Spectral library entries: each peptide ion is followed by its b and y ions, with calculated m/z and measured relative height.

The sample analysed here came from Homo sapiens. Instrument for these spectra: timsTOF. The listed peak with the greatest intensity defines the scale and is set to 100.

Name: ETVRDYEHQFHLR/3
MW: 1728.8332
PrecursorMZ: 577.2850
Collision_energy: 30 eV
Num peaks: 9
288.20 73 y(2)
425.26 69 y(3)
572.33 52 y(4)
579.76 100 b(9)²⁺
700.39 62 y(5)
764.36 61 b(6)
800.90 66 y(12)²⁺
837.45 51 y(6)
893.40 56 b(7)

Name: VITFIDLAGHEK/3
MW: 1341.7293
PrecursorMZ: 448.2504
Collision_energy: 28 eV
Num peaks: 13
314.21 41 b(3)
385.20 21 y(7)²⁺
413.21 100 y(3)
441.74 63 y(8)²⁺
470.24 36 y(4)
515.27 57 y(9)²⁺
541.27 41 y(5)
654.36 34 y(6)
689.39 28 b(6)
769.38 42 y(7)
882.47 49 y(8)
1029.54 52 y(9)
1130.58 20 y(10)

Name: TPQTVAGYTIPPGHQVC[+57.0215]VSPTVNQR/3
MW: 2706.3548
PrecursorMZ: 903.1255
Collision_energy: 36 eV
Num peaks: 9
428.21 100 b(4)
598.32 74 b(6)
838.42 65 y(15)²⁺
904.44 64 b(17)²⁺
945.49 94 y(17)²⁺
1032.54 50 b(10)
1055.53 45 y(19)²⁺
1091.05 14 y(20)²⁺
1140.58 85 y(21)²⁺

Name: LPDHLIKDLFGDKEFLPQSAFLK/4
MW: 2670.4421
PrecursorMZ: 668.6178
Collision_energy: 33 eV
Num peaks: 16
260.20 53 y(2)
466.76 62 b(8)²⁺
523.31 99 b(9)²⁺
565.33 73 y(5)
576.31 55 b(5)
590.32 28 y(10)²⁺
682.86 62 b(12)²⁺
689.40 42 b(6)
693.39 65 y(6)
790.45 54 y(7)
813.93 100 y(14)²⁺
903.53 43 y(8)
932.52 19 b(8)
941.51 71 b(16)²⁺
1050.60 42 y(9)
1192.67 50 b(10)

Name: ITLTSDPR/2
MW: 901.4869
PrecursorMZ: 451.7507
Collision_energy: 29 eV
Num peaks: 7
272.17 100 y(2)
429.27 49 b(4)
575.28 45 y(5)
631.33 15 b(6)
688.36 47 y(6)
728.38 41 b(7)
789.41 30 y(7)

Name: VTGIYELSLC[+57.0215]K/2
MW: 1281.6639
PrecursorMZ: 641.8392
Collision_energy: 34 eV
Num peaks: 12
258.14 99 b(3)
307.14 80 y(2)
371.23 66 b(4)
507.26 57 y(4)
620.34 100 y(5)
663.33 59 b(6)
749.39 82 y(6)
912.45 59 y(7)
1025.53 40 y(8)
1082.56 24 y(9)
1136.57 63 b(10)
1183.60 10 y(10)

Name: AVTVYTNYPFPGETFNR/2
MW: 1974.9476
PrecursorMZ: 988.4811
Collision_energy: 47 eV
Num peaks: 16
272.16 39 b(3)
371.23 69 b(4)
436.23 65 y(3)
534.29 39 b(5)
537.28 46 y(4)
635.34 39 b(6)
723.34 31 y(6)
749.38 46 b(7)
820.39 100 y(7)
912.45 88 b(8)
1064.52 82 y(9)
1156.57 66 b(10)
1227.58 34 y(10)
1341.62 44 y(11)
1442.67 18 y(12)
1605.73 34 y(13)